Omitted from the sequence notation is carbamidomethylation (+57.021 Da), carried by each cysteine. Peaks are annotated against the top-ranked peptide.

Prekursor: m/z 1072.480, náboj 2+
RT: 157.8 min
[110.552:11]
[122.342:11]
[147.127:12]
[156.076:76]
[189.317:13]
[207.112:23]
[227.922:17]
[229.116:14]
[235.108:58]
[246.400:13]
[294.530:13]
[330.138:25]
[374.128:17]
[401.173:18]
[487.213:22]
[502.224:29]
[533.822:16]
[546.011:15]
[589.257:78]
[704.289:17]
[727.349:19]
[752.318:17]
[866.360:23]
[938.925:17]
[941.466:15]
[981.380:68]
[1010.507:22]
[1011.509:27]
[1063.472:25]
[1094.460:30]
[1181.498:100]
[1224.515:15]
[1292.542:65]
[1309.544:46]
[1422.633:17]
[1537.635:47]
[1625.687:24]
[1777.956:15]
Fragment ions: {"y1+": 156.076, "y3+": 330.138, "y4+": 401.173, "y5+": 502.224, "y6+": 589.257, "y7+": 752.318, "y8+": 866.360, "y9+": 981.380, "y10+": 1094.460, "y11+": 1181.498, "y12+": 1309.544, "y13+": 1422.633, "y14+": 1537.635, "b2+": 235.108, "y12-NH3+": 1292.542, "b7-NH3+": 704.289, "a2+": 207.112, "precursor-NH3++": 1063.472, "int DI": 229.116, "int GNSD": 374.128}
What it could be:
* SFIGNSDIQSLDNYSTASSH isolated at M+1 0.65
* SFIGN[Deamidated]SDIQSLDNYSTASSH 0.25
Source protein: Cyclin-dependent kinase 13 (CDK13, Q14004); Organism: Homo sapiens; Measured neutral mass: 2142.945 Da (M+1 peak)

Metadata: Sample from Homo sapiens. The peptide ions were fragmented by HCD.